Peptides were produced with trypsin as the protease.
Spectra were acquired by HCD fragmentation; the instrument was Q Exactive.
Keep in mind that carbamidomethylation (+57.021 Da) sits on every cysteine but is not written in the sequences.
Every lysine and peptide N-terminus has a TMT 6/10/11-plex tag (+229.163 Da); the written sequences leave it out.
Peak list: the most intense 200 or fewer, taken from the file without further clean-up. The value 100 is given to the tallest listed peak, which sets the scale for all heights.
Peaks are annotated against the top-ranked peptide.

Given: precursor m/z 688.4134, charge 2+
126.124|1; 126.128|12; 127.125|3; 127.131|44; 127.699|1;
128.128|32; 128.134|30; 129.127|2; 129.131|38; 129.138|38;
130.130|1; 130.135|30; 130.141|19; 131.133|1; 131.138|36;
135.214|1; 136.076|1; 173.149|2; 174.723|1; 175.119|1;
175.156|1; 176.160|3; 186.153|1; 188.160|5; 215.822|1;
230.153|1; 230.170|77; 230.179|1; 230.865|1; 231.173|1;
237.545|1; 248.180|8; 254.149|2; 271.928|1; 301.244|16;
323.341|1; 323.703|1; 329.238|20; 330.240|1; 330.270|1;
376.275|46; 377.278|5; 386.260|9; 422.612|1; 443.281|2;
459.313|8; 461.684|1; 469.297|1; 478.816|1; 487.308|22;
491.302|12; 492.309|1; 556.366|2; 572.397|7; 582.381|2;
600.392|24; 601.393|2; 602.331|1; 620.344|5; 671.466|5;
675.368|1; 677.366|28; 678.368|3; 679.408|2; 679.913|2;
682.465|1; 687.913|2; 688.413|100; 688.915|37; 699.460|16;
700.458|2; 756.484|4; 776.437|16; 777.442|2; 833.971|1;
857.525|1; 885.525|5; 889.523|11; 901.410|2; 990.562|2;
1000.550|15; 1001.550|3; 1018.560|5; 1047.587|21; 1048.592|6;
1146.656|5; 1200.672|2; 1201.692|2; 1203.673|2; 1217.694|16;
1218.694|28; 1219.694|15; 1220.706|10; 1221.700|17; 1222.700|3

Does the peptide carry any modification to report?
No modification to report.

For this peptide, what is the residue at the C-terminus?
K (lysine).

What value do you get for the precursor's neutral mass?
1374.812 Da, the result of (m/z minus 1.00728) times 2.

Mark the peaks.
126.124 tag reporter; 126.128 tag reporter; 127.125 tag reporter; 127.131 tag reporter; 128.128 tag reporter; 128.134 tag reporter; 129.127 tag reporter; 129.131 tag reporter; 129.138 tag reporter; 130.130 tag reporter; 130.135 tag reporter; 130.141 tag reporter; 131.133 tag reporter; 131.138 tag reporter; 230.170 tag ion; 231.173 tag ion M+1; 301.244 a1+; 329.238 b1+; 330.240 b1+ M+1; 376.275 y1+; 377.278 y1+ M+1; 386.260 b2+; 459.313 a3+; 469.297 b3-H2O+; 487.308 b3+; 491.302 y2+; 492.309 y2+ M+1; 572.397 a4+; 582.381 b4-H2O+; 600.392 b4+; 601.393 b4+ M+1; 602.331 y3-H2O+; 620.344 y3+; 671.466 a5+; 677.366 y4+; 678.368 y4+ M+1; 679.408 precursor-H2O++; 679.913 precursor-H2O++ M+1; 688.413 precursor++; 688.915 precursor++ M+1; 699.460 b5+; 700.458 b5+ M+1; 756.484 b6+; 776.437 y5+; 777.442 y5+ M+1; 857.525 a7+; 885.525 b7+; 889.523 y6+; 990.562 y7+; 1000.550 b8+; 1001.550 b8+ M+1; 1047.587 y8+; 1048.592 y8+ M+1

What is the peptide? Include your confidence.
VGTLVGEDK
Confidence: 0.99

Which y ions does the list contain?
y1, y2, y3, y4, y5, y6, y7 and y8.

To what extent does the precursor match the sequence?
Referenced to the computed m/z of 688.4135, the error is -0.1 ppm.

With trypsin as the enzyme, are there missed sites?
None present.